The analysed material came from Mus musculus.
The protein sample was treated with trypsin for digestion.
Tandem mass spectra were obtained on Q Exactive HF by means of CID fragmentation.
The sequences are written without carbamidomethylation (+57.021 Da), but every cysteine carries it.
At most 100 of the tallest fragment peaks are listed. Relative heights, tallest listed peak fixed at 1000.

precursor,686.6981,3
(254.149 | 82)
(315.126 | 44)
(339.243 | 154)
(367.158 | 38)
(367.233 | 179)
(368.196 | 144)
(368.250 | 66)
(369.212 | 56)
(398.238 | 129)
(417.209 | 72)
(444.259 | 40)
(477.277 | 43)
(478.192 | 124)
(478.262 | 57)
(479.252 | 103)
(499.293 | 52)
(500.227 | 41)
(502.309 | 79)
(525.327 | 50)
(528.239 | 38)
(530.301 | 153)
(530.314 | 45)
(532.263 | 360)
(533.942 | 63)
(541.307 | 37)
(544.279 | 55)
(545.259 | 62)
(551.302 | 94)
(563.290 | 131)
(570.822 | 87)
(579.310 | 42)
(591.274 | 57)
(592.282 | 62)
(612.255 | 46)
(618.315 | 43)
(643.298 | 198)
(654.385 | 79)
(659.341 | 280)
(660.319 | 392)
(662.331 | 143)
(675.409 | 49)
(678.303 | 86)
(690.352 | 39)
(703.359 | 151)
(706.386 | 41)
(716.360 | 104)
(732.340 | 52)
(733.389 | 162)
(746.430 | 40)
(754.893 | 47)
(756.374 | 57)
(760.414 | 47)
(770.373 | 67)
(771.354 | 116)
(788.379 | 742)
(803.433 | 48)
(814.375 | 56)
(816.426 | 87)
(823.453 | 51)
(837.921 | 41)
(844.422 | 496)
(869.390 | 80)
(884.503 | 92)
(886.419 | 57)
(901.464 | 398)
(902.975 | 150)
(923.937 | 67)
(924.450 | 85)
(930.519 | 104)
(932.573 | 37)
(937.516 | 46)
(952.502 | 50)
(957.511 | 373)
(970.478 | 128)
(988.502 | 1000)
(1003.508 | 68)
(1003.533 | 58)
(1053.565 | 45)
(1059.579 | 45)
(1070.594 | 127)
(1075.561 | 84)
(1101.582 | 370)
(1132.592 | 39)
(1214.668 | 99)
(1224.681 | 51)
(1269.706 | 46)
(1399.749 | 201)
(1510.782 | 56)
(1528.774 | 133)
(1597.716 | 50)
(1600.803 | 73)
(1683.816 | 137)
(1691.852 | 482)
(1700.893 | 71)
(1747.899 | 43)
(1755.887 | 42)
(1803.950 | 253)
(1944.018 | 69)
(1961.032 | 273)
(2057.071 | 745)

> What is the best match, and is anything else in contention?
{"PGVIYEGQLISIQQYGHR": 0.99}

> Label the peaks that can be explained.
y4 (532.263); y5 +Q (660.319); y6 +Q (788.379); y7 +I (901.464); y8 +S (988.502); y9 +I (1101.582); y9^2 (551.302); y10 +L (1214.668); y12 +GQ (1399.749); y13 +E (1528.774); y14 +Y (1691.852); y15^2 +I (902.975); y16^2 +V (952.502); y17 +G (1961.032); b3 +PGV (254.149); b4 +I (367.233); b5 +Y (530.301); b6 +E (659.341); b7 +G (716.360); b8 +Q (844.422); b9 +L (957.511); b10 +I (1070.594); y5-17 (643.298); y6-17 (771.354); y8-18 (970.478); y13-18 (1510.782); y13-17^2 (756.374); y14-17^2 (837.921); y17-17 (1944.018); b10-17 (1053.565); a8 (816.426); YEGQ internal (478.192)